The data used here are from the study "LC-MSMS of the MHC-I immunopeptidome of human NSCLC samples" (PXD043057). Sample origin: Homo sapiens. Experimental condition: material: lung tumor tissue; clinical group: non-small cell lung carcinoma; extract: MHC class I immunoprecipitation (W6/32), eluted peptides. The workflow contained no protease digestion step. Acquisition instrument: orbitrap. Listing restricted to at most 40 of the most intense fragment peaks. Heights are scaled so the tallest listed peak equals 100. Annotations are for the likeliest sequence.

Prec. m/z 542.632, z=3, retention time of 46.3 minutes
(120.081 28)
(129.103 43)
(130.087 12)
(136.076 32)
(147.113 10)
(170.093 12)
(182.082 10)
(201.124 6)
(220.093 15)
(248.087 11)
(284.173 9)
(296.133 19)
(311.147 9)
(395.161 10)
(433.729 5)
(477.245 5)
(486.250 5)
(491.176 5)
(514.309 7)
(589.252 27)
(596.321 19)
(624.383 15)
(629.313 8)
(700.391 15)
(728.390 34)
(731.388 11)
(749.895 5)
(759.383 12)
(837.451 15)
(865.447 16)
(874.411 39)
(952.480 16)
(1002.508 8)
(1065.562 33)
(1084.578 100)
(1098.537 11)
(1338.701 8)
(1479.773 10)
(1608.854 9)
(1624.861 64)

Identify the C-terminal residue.
That is lysine (K).

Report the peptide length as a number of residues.
12 residues in total.

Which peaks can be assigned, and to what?
y1-H2O (129.10), y1-NH3 (130.09), imm Y (136.08), y1 (147.11), y2 (284.17), b4 (596.32), y5 (624.38), b11-H2O++ (731.39), b5 (759.38), b6 (874.41), b7 (1002.51), b8-H2O (1098.54), b11 (1479.77)

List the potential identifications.
- LRYYYDKNIIHK, probability 99%

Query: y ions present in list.
y1, y2 and y5.

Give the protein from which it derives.
Protein C-ets-1 (ETS1, P14921), residues 393 to 404; the same sequence is also encoded elsewhere (other genes: 1).

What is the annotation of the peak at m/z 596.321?
m/z: 596.321 | Ion: b4 | Description: the first 4 residues (LRYY), charge 1+